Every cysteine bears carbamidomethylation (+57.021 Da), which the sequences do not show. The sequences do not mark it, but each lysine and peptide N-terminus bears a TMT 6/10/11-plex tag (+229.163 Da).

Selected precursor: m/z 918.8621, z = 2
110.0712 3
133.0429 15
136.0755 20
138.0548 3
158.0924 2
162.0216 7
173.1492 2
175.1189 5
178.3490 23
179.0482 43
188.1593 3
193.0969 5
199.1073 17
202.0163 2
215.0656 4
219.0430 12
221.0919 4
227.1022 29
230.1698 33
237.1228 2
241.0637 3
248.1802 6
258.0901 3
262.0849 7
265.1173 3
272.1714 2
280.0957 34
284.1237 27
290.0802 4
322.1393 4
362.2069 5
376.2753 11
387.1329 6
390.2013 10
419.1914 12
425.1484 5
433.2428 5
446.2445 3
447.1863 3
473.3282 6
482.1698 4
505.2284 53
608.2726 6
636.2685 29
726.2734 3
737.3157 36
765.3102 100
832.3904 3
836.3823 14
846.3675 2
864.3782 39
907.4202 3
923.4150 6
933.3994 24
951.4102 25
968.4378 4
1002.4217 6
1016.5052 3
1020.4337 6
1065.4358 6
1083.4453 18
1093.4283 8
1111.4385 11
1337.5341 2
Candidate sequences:
#1 CDMEVSCPEGYTC - almost certain
PTMs: only the fixed ones
Chemical formula: C70[13C]4H114N17[15N]O28S4
Explained intensity: 82%
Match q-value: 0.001
From protein: Progranulin (Grn, P28798)
Residues: 282-294
Protein's organism: Mus musculus
Specificity: one end was not made by the enzyme
Order taken from the database: P8-E9, G10-Y11
Peak identities:
133.0429 immonium C(cam)
136.0755 immonium Y
179.0482 y1+
193.0969 int GY-CO
199.1073 int PE-CO
221.0919 int GY
227.1022 int PE
230.1698 whole tag
237.1228 int YT-CO
258.0901 int CP
262.0849 y2-H2O+
265.1173 int YT
280.0957 y2+
284.1237 int PEG
322.1393 int GYT
362.2069 a1+
387.1329 int CPE
390.2013 b1+
425.1484 y3-H2O+
447.1863 int PEGY
482.1698 y4-H2O+
505.2284 b2+
608.2726 a3+
636.2685 b3+
726.2734 y6+
737.3157 a4+
765.3102 b4+
836.3823 a5+
846.3675 b5-H2O+
864.3782 b5+
923.4150 a6+
933.3994 b6-H2O+
951.4102 b6+
1083.4453 a7+
1093.4283 b7-H2O+
1111.4385 b7+
1337.5341 b9+

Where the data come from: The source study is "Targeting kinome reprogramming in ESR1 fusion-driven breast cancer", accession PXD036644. The study's record names Homo sapiens and Mus musculus. Cryo-pulverized tumors lysed in 8M urea, LysC/trypsin digested, TMT11 labelled, high-pH RP fractionated (96 to 25 fractions); Fe-NTA phosphopeptide enrichment; Easy-nLC 1200 with Orbitrap Fusion Lumos, HCD. Sample conditions: material: patient-derived xenograft tumor; clinical group: ER-positive breast cancer; fraction: 05. Proteins were cut into peptides with trypsin. Spectra were acquired by HCD fragmentation.